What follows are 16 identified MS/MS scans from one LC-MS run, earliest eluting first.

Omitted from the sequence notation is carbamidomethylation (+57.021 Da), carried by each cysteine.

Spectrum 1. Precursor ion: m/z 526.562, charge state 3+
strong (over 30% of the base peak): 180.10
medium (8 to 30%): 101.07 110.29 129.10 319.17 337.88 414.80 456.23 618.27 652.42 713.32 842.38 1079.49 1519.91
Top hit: LM[+15.9949]EAM[+15.9949]QEQEHGSR - 0.90
Mods: oxidation on M2 and oxidation on M5 | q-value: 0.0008 | Order not shown by the fragments: L1-Q6, E7-E9, G11-R13
What each peak is: 101.07 = imm(Q) | 319.17 = y3 | 456.23 = y4 | 842.38 = y7

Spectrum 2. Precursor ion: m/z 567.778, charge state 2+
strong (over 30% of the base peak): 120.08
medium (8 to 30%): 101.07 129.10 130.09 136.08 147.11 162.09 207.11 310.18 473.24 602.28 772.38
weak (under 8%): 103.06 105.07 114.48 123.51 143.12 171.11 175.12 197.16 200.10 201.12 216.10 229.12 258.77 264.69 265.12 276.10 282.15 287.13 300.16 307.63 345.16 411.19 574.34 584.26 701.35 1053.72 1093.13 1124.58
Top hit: FSQAVEYYK - 0.99
Mods: none | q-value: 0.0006 | Order not shown by the fragments: F1-Q3
What each peak is: 101.07 = imm(Q) | 120.08 = imm(F) | 129.10 = y1-H2O | 130.09 = y1-NH3 | 136.08 = imm(Y) | 143.12 = int AV-CO | 147.11 = y1 | 171.11 = int AV | 200.10 = int QA | 201.12 = int VE-CO | 207.11 = a2 | 216.10 = int SQ | 229.12 = int VE | 282.15 = int AVE-H2O | 287.13 = int SQA | 300.16 = int AVE | 310.18 = y2 | 345.16 = b3-H2O | 473.24 = y3 | 602.28 = y4 | 701.35 = y5 | 772.38 = y6

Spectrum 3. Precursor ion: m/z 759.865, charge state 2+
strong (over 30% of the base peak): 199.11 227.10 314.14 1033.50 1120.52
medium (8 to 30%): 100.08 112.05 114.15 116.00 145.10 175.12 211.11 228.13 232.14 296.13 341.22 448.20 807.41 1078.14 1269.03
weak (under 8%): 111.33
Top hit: TAPESPEANYNLGR - 0.90
Mods: none | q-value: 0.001 | Order not shown by the fragments: T1-E4, P6-E7, A8-L12
What each peak is: 145.10 = a2 | 175.12 = y1 | 199.11 = int PE-CO | 227.10 = int PE | 228.13 = int NL | 232.14 = y2 | 314.14 = int PES | 807.41 = y7 | 1033.50 = y9 | 1120.52 = y10

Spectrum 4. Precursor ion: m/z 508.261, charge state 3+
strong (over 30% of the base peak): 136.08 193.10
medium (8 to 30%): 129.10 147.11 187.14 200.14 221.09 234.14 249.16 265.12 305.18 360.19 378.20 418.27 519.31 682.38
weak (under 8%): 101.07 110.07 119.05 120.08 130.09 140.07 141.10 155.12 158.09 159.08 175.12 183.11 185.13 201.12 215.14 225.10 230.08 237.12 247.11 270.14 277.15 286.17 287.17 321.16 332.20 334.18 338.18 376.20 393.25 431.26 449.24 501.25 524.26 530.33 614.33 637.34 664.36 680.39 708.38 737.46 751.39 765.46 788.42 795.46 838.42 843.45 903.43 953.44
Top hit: NIQTIDSHIYYR - 0.99
Mods: none | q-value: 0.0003 | Order not shown by the fragments: N1-I5
What each peak is: 101.07 = imm(Q) | 110.07 = imm(H) | 136.08 = imm(Y) | 158.09 = y1-NH3 | 175.12 = y1 | 200.14 = a2 | 321.16 = y2-NH3 | 338.18 = y2 | 376.20 = y5^2 | 501.25 = y3 | 614.33 = y4 | 751.39 = y5 | 838.42 = y6 | 953.44 = y7

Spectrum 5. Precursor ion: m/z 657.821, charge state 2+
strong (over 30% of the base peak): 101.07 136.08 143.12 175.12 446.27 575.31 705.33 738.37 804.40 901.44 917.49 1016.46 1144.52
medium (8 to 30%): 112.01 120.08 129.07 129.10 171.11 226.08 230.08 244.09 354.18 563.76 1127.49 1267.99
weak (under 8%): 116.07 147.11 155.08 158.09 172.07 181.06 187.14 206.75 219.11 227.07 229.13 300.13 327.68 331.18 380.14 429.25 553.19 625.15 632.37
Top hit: AVQDYYESLAR - 0.99
Mods: none | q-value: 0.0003 | Order not shown by the fragments: A1-V2, S8-A10
What each peak is: 101.07 = imm(Q) | 136.08 = imm(Y) | 143.12 = a2 | 158.09 = y1-NH3 | 171.11 = b2 | 175.12 = y1 | 229.13 = y2-NH3 | 244.09 = int QD | 380.14 = int YES | 429.25 = y4-NH3 | 446.27 = y4 | 563.76 = y9-H2O^2 | 575.31 = y5 | 738.37 = y6 | 901.44 = y7 | 1016.46 = y8 | 1127.49 = y9-NH3 | 1144.52 = y9
Probably co-isolated: GANGVIVPGGFGDR [z=2] - 129.07 = b2 | 300.13 = b4 | 705.33 = y7 | 804.40 = y8 | 917.49 = y9

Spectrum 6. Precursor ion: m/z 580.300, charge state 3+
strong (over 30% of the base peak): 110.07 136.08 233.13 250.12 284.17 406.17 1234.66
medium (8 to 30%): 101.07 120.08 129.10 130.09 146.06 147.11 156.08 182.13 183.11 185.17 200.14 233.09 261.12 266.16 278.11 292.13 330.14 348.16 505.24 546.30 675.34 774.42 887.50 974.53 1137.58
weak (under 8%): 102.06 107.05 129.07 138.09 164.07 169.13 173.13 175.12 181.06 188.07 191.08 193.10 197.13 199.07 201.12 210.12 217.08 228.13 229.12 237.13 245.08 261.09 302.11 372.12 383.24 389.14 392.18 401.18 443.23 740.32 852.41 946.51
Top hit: NYQVPYSLVEYVHK - 0.99
Mods: none | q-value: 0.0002 | Order not shown by the fragments: N1-Y2, P5-Y6
What each peak is: 101.07 = imm(Q) | 102.06 = imm(E) | 110.07 = imm(H) | 129.10 = y1-H2O | 130.09 = y1-NH3 | 136.08 = imm(Y) | 147.11 = y1 | 169.13 = int VP-CO | 173.13 = int SL-CO | 183.11 = int SL-H2O | 197.13 = int VP | 200.14 = int QV-CO | 201.12 = int SL | 228.13 = int QV | 229.12 = int VE | 233.13 = int PY-CO | 237.13 = int VH | 250.12 = a2 | 261.09 = b2-NH3 | 261.12 = int PY | 266.16 = y2-H2O | 278.11 = b2 | 284.17 = y2 | 292.13 = int YQ | 330.14 = int PYS-H2O | 348.16 = int PYS | 383.24 = y3 | 389.14 = b3-NH3 | 392.18 = int VEY | 406.17 = b3 | 505.24 = b4 | 546.30 = y4 | 675.34 = y5 | 774.42 = y6 | 887.50 = y7 | 974.53 = y8 | 1234.66 = y10

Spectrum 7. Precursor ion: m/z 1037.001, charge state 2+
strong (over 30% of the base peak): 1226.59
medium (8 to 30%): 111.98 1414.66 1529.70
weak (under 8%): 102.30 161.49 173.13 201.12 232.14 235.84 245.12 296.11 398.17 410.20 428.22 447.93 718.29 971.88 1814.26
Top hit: TVSGTVNGMPVLQAYCYGR - 0.90
Mods: only the fixed ones | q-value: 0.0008 | Order not shown by the fragments: T1-V2, S3-N7, G8-M9, P10-A14, Y15-Y17, G18-R19
What each peak is: 173.13 = a2 | 201.12 = b2 | 232.14 = y2 | 428.22 = b5-H2O | 718.29 = y5 | 1226.59 = y10 | 1414.66 = y12

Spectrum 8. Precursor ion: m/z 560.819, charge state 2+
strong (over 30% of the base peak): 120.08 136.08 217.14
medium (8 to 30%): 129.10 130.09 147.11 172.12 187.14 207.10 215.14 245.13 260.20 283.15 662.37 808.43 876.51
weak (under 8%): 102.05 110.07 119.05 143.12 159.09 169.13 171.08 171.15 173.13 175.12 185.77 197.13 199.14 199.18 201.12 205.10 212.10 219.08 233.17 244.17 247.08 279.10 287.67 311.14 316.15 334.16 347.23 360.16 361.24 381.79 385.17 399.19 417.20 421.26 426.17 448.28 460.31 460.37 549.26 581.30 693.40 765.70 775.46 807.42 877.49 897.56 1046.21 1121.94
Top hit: MITISDLSLK - 0.99
Mods: none | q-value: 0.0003 | Order not shown by the fragments: M1-I2, S5-D6
What each peak is: 129.10 = y1-H2O | 130.09 = y1-NH3 | 147.11 = y1 | 217.14 = a2 | 245.13 = b2 | 260.20 = y2 | 316.15 = int ISD | 347.23 = y3 | 417.20 = int TISD | 460.31 = y4 | 662.37 = y6 | 775.46 = y7 | 876.51 = y8

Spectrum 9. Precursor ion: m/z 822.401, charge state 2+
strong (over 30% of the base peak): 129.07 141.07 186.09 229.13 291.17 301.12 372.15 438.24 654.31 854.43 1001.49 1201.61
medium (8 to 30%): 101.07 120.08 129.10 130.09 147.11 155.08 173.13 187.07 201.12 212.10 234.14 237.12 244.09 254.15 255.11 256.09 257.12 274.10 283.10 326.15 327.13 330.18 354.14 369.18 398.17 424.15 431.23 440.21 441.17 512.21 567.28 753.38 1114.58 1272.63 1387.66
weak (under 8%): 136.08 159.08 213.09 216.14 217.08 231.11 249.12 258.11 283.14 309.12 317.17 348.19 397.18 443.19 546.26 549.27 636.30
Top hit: AGGADASLFTVSEFGSK - 0.99
Mods: none | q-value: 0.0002 | Order not shown by the fragments: A1-G2
What each peak is: 101.07 = a2 | 120.08 = imm(F) | 129.07 = b2 | 129.10 = y1-H2O | 130.09 = y1-NH3 | 141.07 = int AS-H2O | 147.11 = y1 | 159.08 = int AS | 173.13 = int SL-CO | 186.09 = b3 | 187.07 = int AD | 201.12 = int SL | 216.14 = y2-H2O | 217.08 = int SE | 229.13 = a4 | 231.11 = int FT-H2O | 234.14 = y2 | 244.09 = int GAD | 249.12 = int FT | 256.09 = int DAS-H2O | 257.12 = b4 | 258.11 = int ADA | 274.10 = int DAS | 291.17 = y3 | 301.12 = int GGAD | 330.18 = int SLF-H2O | 348.19 = int SLF | 354.14 = b5-H2O | 372.15 = b5 | 438.24 = y4 | 443.19 = b6 | 512.21 = b7-H2O | 549.27 = y5-H2O | 567.28 = y5 | 636.30 = y6-H2O | 654.31 = y6 | 753.38 = y7 | 854.43 = y8 | 1001.49 = y9 | 1114.58 = y10 | 1201.61 = y11

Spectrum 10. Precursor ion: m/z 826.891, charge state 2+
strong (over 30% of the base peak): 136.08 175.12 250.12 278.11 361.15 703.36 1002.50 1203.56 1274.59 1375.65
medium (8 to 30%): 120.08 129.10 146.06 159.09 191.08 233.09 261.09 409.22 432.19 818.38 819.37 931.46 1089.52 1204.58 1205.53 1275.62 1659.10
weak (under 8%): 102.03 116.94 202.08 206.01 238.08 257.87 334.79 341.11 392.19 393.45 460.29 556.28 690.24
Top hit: NYTANSALDFFYAR - 0.99
Mods: none | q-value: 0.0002 | Order not shown by the fragments: N1-Y2, Y12-A13
What each peak is: 120.08 = imm(F) | 136.08 = imm(Y) | 175.12 = y1 | 202.08 = int NS | 250.12 = a2 | 261.09 = b2-NH3 | 278.11 = b2 | 361.15 = b3-H2O | 392.19 = y3-NH3 | 409.22 = y3 | 432.19 = b4-H2O | 556.28 = y4 | 703.36 = y5 | 818.38 = y6 | 931.46 = y7 | 1002.50 = y8 | 1089.52 = y9 | 1203.56 = y10 | 1274.59 = y11 | 1375.65 = y12

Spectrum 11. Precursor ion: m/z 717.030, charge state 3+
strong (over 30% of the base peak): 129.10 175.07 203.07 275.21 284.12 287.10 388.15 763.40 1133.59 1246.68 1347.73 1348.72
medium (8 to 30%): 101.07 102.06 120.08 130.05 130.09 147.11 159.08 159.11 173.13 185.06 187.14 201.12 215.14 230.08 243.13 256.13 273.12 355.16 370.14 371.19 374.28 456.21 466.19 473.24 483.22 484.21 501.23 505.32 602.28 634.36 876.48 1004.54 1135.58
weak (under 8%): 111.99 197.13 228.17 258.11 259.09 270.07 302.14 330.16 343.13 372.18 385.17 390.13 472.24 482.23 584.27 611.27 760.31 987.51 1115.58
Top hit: DSVTGNDLTIEQIEEMVKK - 0.99
Mods: none | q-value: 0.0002 | Order not shown by the fragments: D1-S2, T4-L8
What each peak is: 101.07 = imm(Q) | 102.06 = imm(E) | 129.10 = y1-H2O | 130.09 = y1-NH3 | 147.11 = y1 | 159.08 = int TG | 173.13 = int VT-CO | 175.07 = a2 | 185.06 = b2-H2O | 187.14 = int LT-CO | 197.13 = int LT-H2O | 201.12 = int VT | 203.07 = b2 | 215.14 = int LT | 228.17 = int VK | 230.08 = int ND | 243.13 = int IE | 258.11 = int EQ | 259.09 = int EE | 273.12 = int TGN | 275.21 = y2 | 284.12 = b3-H2O | 287.10 = int GND | 302.14 = b3 | 330.16 = int DLT | 371.19 = int IEQ | 374.28 = y3 | 385.17 = b4-H2O | 388.15 = int TGND | 390.13 = int EEM | 472.24 = int TIEQ | 505.32 = y4 | 634.36 = y5 | 763.40 = y6 | 876.48 = y7 | 987.51 = y8-NH3 | 1004.54 = y8 | 1115.58 = y9-H2O | 1133.59 = y9 | 1246.68 = y10 | 1347.73 = y11

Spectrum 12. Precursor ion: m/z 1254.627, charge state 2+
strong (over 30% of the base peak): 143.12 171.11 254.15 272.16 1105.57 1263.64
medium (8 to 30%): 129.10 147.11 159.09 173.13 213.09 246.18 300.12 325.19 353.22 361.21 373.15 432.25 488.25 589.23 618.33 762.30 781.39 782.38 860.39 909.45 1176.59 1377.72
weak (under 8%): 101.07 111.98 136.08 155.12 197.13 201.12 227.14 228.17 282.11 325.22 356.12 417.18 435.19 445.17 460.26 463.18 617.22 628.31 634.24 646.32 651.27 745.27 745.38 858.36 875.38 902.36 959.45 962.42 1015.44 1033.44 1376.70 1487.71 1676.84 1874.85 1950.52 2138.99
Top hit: GITVPDSYGNQISAPVQYWADVK - 0.99
Mods: none | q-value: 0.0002 | Order not shown by the fragments: G1-I2, V4-I12, S13-A14, P15-V16
What each peak is: 101.07 = imm(Q) | 129.10 = y1-H2O | 136.08 = imm(Y) | 143.12 = a2 | 147.11 = y1 | 159.09 = imm(W) | 171.11 = b2 | 173.13 = int TV-CO | 197.13 = int VP | 201.12 = int TV | 213.09 = int PD | 228.17 = y2-H2O | 246.18 = y2 | 254.15 = b3-H2O | 272.16 = b3 | 282.11 = int PDS-H2O | 300.12 = int PDS | 325.19 = int PVQ | 353.22 = b4-H2O | 361.21 = y3 | 373.15 = int WAD | 432.25 = y4 | 463.18 = int PDSY | 488.25 = int PVQY | 618.33 = y5 | 781.39 = y6 | 909.45 = y7 | 1105.57 = y9 | 1263.64 = y11

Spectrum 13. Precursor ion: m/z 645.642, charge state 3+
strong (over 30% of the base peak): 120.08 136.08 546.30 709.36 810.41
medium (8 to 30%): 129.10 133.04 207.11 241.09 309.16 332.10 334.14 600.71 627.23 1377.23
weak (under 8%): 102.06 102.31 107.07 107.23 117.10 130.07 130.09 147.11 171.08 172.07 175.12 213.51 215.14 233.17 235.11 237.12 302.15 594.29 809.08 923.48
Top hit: GNCISFEGFITYGGLSGR - 0.90
Mods: only the fixed ones | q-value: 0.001 | Order not shown by the fragments: G1-N2, I4-F9, G13-G17
What each peak is: 102.06 = imm(E) | 120.08 = imm(F) | 133.04 = imm(C(cam)) | 136.08 = imm(Y) | 172.07 = b2 | 175.12 = y1 | 207.11 = int SF-CO | 215.14 = int IT | 235.11 = int SF | 302.15 = y3-NH3 | 332.10 = b3 | 334.14 = int FEG | 546.30 = y6 | 709.36 = y7 | 810.41 = y8 | 923.48 = y9

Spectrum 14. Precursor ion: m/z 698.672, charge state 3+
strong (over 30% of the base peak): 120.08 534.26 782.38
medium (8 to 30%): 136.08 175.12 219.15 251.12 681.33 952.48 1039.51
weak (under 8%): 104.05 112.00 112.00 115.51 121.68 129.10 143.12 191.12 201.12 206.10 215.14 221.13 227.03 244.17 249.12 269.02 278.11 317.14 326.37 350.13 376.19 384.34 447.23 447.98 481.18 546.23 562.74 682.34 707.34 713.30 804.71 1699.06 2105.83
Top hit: MFSDLIYNASGITFSASNR - 0.99
Mods: none | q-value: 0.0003 | Order not shown by the fragments: M1-D4, Y7-A9, G11-I12, S17-N18
What each peak is: 104.05 = imm(M) | 120.08 = imm(F) | 136.08 = imm(Y) | 175.12 = y1 | 215.14 = int IT | 221.13 = int TF-CO | 249.12 = int TF | 251.12 = a2 | 278.11 = int YN | 350.13 = int FSD | 376.19 = y3 | 447.23 = y4 | 481.18 = b4 | 534.26 = y5 | 681.33 = y6 | 707.34 = b6 | 782.38 = y7 | 952.48 = y9 | 1039.51 = y10

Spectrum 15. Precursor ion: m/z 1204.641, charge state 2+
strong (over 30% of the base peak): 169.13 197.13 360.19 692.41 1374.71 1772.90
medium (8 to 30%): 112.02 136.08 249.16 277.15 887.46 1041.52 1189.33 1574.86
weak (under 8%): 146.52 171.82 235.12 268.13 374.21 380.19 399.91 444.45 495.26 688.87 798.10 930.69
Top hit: LYPVYPTSLPHVSFDGFLVTR - 0.90
Mods: none | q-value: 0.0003 | Order not shown by the fragments: L1-Y2, V4-Y5, P6-T7, S8-L9, P10-V12, S13-D15, F17-R21
What each peak is: 136.08 = imm(Y) | 169.13 = int PV-CO | 197.13 = int PV | 235.12 = int PH | 249.16 = a2 | 277.15 = b2 | 360.19 = int YPV | 374.21 = b3 | 692.41 = y6 | 887.46 = b16^2 | 1041.52 = y9 | 1374.71 = y12 | 1574.86 = y14 | 1772.90 = y16

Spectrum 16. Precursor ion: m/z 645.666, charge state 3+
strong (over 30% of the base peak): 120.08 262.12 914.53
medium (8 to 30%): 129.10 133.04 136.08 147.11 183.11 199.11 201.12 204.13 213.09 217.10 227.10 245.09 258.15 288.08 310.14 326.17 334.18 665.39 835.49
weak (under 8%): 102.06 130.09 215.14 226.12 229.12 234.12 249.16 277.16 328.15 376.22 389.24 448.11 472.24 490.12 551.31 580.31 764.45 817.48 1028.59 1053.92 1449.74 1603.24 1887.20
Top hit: LDDGVCPETLAVYLLEK - 0.90
Mods: only the fixed ones | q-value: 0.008 | Order not shown by the fragments: L1-D2, D3-L10, Y13-L14, L15-E16
What each peak is: 102.06 = imm(E) | 129.10 = y1-H2O | 130.09 = y1-NH3 | 133.04 = imm(C(cam)) | 136.08 = imm(Y) | 147.11 = y1 | 201.12 = a2 | 229.12 = b2 | 258.15 = y2-H2O | 288.08 = int DDG | 310.14 = int PET-H2O | 328.15 = int PET | 334.18 = int AVY | 376.22 = int VYL | 389.24 = y3 | 665.39 = y5 | 764.45 = y6 | 817.48 = y7-H2O | 835.49 = y7

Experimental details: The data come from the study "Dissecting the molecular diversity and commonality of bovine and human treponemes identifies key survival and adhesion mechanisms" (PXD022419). Enzymatic digestion was performed using trypsin. Mass spectrometer used: Q Exactive.